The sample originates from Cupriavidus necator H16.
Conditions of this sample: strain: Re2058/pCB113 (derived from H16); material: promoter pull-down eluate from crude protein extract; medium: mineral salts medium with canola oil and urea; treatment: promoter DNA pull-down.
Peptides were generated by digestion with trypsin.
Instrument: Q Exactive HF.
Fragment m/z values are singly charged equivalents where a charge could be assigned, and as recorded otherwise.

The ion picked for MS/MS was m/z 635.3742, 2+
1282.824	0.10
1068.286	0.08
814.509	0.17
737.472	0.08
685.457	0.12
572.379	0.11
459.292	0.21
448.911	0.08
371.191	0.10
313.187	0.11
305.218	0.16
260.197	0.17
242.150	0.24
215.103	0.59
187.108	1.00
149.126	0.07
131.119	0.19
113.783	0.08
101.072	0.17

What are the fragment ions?
101.07 is imm(Q); 187.11 is a2; 215.10 is b2; 242.15 is int. LQ; 260.20 is y2; 313.19 is int. IAQ; 371.19 is int. LQE; 459.29 is y4; 572.38 is y5; 685.46 is y6; 814.51 is y7

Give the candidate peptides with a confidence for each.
{"DVLQELIAQIK": "99%"}